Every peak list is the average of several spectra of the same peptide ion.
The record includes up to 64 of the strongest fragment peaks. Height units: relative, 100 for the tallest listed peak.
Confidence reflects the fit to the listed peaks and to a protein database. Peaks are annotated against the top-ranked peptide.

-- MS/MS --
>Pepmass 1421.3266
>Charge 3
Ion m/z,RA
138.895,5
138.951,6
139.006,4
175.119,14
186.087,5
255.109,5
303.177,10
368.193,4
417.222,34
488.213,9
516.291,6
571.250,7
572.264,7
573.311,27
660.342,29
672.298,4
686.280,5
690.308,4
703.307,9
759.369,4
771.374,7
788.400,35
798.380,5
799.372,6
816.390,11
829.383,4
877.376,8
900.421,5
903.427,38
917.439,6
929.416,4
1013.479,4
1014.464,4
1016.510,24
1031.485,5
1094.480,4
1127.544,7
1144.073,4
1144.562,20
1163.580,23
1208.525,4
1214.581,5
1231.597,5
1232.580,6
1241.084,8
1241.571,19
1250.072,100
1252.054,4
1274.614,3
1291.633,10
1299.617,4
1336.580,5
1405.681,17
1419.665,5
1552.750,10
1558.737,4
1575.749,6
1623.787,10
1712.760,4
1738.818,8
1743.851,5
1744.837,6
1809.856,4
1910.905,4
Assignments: 175.119 = y1, 303.177 = y2, 417.222 = y3, 516.291 = y4, 573.311 = y5, 660.342 = y6, 788.400 = y7, 903.427 = y8, 1016.510 = y9, 1163.580 = y10, 186.087 = b2, 572.264 = b6, 703.307 = b7, 816.390 = b8, 917.439 = b9, 1031.485 = b10, 1144.562 = b11, 1231.597 = b12, 1419.665 = b14, 1575.749 = b16, 771.374 = y7-NH3, 1274.614 = y11-H2O, 255.109 = b3-H2O, 368.193 = b4-H2O, 686.280 = b7-NH3, 798.380 = b8-H2O, 799.372 = b8-NH3, 1013.479 = b10-H2O, 1014.464 = b10-NH3, 1127.544 = b11-NH3, 1214.581 = b12-NH3, 1743.851 = b18-H2O, 1744.837 = b18-NH3, 488.213 = int(PN[+0.9840]GFA), 1232.580 = b12 isotope
Proposed sequence: NASLGEMITNLSGMGVSVPN[+0.9840]GFATTADAFN[+0.9840]Q[+0.9840]FLDQSGVNQR, good, 90%; else NASLGEMITN[+0.9840]LSGMGVSVPN[+0.9840]GFATTADAFN[+0.9840]QFLDQSGVNQR, speculative, 10%
Mods: deamidation on N20, deamidation on N30 and deamidation on Q31 | Molecular formula: C181H281N49O66S2 | Calculated mass: 4260.9580 Da | Backbone bonds with an ion: 20 of 40 | Source protein: Phosphoenolpyruvate synthase (ppsA, P23538) | Taxon: Escherichia coli | Stretches of unproven order: N1-A2, S3-E6, G13-M14, G15-V16, S17-Q31

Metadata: Species sampled: Escherichia coli. The fragments were produced by HCD.